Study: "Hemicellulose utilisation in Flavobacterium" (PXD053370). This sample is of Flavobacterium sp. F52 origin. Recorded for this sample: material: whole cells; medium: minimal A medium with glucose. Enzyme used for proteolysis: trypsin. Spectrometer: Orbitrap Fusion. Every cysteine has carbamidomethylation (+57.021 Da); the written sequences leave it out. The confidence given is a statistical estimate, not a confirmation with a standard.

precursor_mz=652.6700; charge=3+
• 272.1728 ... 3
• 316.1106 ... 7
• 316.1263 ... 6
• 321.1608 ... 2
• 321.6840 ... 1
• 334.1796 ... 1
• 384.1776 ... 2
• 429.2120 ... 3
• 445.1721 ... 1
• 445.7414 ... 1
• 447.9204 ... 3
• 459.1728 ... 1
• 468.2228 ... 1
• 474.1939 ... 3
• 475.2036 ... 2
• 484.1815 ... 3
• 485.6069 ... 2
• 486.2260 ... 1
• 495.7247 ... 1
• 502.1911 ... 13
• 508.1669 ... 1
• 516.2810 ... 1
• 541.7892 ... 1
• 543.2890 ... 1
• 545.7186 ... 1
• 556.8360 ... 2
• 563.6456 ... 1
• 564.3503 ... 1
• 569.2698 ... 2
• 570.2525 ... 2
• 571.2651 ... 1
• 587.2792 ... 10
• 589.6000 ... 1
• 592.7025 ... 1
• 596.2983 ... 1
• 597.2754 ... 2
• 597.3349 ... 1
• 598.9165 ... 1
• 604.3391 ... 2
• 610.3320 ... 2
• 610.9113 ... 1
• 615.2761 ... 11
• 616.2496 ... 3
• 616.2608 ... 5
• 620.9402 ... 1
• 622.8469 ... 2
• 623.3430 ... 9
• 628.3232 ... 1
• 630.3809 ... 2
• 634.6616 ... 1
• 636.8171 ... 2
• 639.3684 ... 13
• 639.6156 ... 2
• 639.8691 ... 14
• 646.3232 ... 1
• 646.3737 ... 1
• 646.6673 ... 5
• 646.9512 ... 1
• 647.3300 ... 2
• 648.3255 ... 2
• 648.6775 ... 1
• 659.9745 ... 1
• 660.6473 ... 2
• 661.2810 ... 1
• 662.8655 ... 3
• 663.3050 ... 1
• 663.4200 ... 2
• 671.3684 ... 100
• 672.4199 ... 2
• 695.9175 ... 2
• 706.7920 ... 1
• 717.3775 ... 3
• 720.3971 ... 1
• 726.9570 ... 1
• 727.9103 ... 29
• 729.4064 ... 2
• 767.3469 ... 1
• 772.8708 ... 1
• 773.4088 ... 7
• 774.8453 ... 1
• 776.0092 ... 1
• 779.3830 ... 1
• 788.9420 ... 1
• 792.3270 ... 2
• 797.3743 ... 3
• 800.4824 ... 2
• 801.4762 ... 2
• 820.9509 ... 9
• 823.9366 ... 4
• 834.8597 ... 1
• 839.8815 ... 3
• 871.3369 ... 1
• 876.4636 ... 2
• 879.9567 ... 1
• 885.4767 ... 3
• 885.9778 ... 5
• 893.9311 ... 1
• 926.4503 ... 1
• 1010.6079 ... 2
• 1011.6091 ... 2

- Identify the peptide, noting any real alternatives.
  GEEWLPSM(ox)PLHVLLYR [99%]

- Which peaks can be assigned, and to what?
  [(564.35, "y4+"), (663.42, "y5+"), (800.48, "y6+"), (1010.61, "y8+"), (622.85, "y10++"), (671.37, "y11++"), (727.91, "y12++"), (820.95, "y13++"), (885.48, "y14++"), (316.11, "b3+"), (502.19, "b4+"), (615.28, "b5+"), (321.16, "y2-NH3+"), (639.37, "y11-CH4SO++"), (662.87, "y11-NH3++"), (695.92, "y12-CH4SO++"), (876.46, "y14-H2O++"), (484.18, "b4-H2O+"), (597.28, "b5-H2O+"), (474.19, "a4+"), (587.28, "a5+"), (646.67, "parent-H2O+++"), (316.13, "int. EW"), (429.21, "int. EWL"), (445.17, "int. EEW"), (639.87, "y11-CH4SO++ M+1"), (885.98, "y14++ M+1"), (1011.61, "y8+ M+1")]

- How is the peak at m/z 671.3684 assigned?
  The identity of the m/z 671.3684 peak is y11++: the last 11 residues (PSMPLHVLLYR), charge 2+.

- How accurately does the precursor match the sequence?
  Taking 652.6731 as the calculated m/z, the error equals -4.8 ppm.

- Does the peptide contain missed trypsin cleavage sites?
  No.

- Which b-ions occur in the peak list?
  b3, b4 and b5.